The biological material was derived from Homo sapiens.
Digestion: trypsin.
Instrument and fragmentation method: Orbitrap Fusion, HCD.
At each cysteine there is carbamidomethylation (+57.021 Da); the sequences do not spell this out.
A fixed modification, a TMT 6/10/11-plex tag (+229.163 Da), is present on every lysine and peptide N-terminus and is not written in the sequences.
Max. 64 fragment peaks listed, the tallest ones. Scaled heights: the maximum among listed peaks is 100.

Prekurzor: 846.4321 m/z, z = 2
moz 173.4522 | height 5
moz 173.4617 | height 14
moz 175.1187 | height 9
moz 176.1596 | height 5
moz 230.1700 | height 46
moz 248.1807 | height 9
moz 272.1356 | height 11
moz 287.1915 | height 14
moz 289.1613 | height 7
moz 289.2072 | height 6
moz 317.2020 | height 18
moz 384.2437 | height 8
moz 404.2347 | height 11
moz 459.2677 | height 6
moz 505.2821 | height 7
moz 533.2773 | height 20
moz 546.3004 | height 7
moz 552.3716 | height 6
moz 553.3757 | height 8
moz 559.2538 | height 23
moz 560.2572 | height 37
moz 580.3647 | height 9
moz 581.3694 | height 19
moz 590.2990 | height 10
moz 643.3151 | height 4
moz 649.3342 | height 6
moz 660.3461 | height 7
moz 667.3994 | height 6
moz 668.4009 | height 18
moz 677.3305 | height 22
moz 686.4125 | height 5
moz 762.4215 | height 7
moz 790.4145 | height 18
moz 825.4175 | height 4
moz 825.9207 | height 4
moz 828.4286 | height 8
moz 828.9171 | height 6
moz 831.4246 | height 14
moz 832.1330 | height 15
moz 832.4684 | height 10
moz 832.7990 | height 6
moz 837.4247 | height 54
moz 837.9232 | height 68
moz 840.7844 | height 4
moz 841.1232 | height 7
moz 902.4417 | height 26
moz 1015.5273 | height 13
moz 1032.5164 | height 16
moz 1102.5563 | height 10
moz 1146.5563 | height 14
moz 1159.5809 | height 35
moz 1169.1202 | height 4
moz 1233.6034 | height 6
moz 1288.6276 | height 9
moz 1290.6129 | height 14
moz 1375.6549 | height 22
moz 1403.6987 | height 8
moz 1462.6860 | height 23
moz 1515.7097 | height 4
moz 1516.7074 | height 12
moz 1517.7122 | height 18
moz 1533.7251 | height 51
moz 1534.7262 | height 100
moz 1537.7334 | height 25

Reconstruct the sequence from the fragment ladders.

The precursor, m/z 846.4321 with charge state 2+, has neutral mass 1690.850 Da.

The y ladder begins at 19.018 (water plus a proton) and is read from the C-terminus:
y1 175.1187: +156.1009 = R
y? 289.1613: +114.0426 = maybe N, or G + G
y? 459.2677: +170.1064 = a gap (could be A + V, or G + L/I, in either order)
y? 546.3004: +87.0327 = S
y? 660.3461: +114.0457 = N
y? 902.4417: +242.0956 = a gap (could be N + Q, in either order)
y? 1015.5273: +113.0856 = L/I
y? 1102.5563: +87.0290 = S
y? 1159.5809: +57.0246 = G
y? 1288.6276: +129.0467 = E
y? 1375.6549: +87.0273 = S
Delta (MH+ - last y): 316.20 = S with the terminal +229.16

b-ion series, N-terminus onward, starting at 1.007 (a proton):
b1 317.2020: +316.1947 = S with the terminal +229.16
b2 404.2347: +87.0327 = S
b3 533.2773: +129.0426 = E
b4 590.2990: +57.0217 = G
b5 677.3305: +87.0315 = S
b6 790.4145: +113.0840 = L/I
b? 1032.5164: +242.1019 = a gap (could be N + Q, in either order)
b? 1146.5563: +114.0399 = N
b? 1290.6129: +144.0566 = a gap (could be G + S, in either order)
b? 1403.6987: +113.0858 = L/I
Last b ion to whole peptide (MH+, less water): 270.15 = a gap (could be N + R, in either order)

From b 1290.6129, y 459.2677 and the neutral mass: 57.02 = G

Combined: SSEGSL<242.1019>NSGL<114.0426>R. These steps give only the mass of each gap. Each L may be isoleucine.

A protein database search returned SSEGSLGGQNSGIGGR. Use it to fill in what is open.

242.1019 Da is GGQ, whose residues add up to 242.102.
114.0426 Da is GG, whose residues add up to 114.043.
Total: 1690.844 Da calculated, 1690.850 Da from the precursor.

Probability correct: 0.99
Assigned peaks:
y1	175.1187
tag ion	230.1700
y3-NH3	272.1356
y3	289.1613
a1	289.2072
b1	317.2020
b2	404.2347
y5	459.2677
a3	505.2821
b3	533.2773
y6	546.3004
b4	590.2990
y7-NH3	643.3151
a5	649.3342
y7	660.3461
b5	677.3305
a6	762.4215
b6	790.4145
prec-H2O 2+	837.4247
prec-NH3 2+	837.9232
y10	902.4417
y11	1015.5273
b9	1032.5164
y12	1102.5563
b10	1146.5563
y13	1159.5809
y14	1288.6276
b12	1290.6129
y15	1375.6549
b13	1403.6987